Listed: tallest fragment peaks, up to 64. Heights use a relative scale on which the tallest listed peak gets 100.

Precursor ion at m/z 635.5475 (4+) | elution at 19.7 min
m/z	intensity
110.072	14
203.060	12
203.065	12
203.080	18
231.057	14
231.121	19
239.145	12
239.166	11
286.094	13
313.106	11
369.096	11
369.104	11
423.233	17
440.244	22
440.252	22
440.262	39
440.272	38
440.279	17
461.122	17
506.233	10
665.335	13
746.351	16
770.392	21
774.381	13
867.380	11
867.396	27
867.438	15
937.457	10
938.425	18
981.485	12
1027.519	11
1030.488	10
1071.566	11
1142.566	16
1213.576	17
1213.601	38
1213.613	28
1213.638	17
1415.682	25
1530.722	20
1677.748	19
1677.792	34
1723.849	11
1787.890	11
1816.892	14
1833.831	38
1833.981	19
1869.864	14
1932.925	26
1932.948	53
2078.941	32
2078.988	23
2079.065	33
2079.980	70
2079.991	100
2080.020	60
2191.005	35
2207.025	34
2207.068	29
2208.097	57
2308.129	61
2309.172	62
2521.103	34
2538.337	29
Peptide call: DDTQFVRFDSDAASQRMEPRAP 99%
Formula: C106H163N33O38S; Calculated mass: 2538.1557 Da; Cleavages seen: 12 of 21; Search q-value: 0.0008; Organism: Homo sapiens; Precursor neutral mass: 2538.161 Da; Order not fixed by the main ion series: S10-D11, S14-E18, P19-P22
Assignments:
110.072	14	?
203.060	12	?
203.065	12	a2
203.080	18	?
231.057	14	b2
231.121	19	?
239.145	12	?
239.166	11	?
286.094	13	?
313.106	11	?
369.096	11	?
369.104	11	?
423.233	17	y4-NH3
440.244	22	?
440.252	22	?
440.262	39	y4
440.272	38	?
440.279	17	?
461.122	17	?
506.233	10	int RFDS
665.335	13	?
746.351	16	?
770.392	21	y20+++
774.381	13	?
867.380	11	?
867.396	27	?
867.438	15	?
937.457	10	?
938.425	18	?
981.485	12	?
1027.519	11	?
1030.488	10	?
1071.566	11	y9
1142.566	16	y10
1213.576	17	?
1213.601	38	?
1213.613	28	y11
1213.638	17	?
1415.682	25	y13
1530.722	20	y14
1677.748	19	y15
1677.792	34	?
1723.849	11	?
1787.890	11	?
1816.892	14	y16-NH3
1833.831	38	y16
1833.981	19	?
1869.864	14	?
1932.925	26	y17
1932.948	53	?
2078.941	32	?
2078.988	23	?
2079.065	33	?
2079.980	70	?
2079.991	100	y18
2080.020	60	?
2191.005	35	y19-NH3
2207.025	34	?
2207.068	29	?
2208.097	57	y19
2308.129	61	?
2309.172	62	y20
2521.103	34	?
2538.337	29	?

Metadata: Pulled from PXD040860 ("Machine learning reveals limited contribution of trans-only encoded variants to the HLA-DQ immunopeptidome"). Species sampled: Homo sapiens. Conditions of this sample: run type: fraction series; strain: IHW09031; material: HLA-homozygous B lymphoblastoid cells; medium: RPMI with 15% fetal bovine serum and sodium pyruvate; extract: HLA-DQ-bound peptides (SPVL3 antibody affinity eluate); fraction: RP-HPLC fraction 21. Take into account that no protease digestion was applied to these peptides. These spectra were measured on TripleTOF 5600.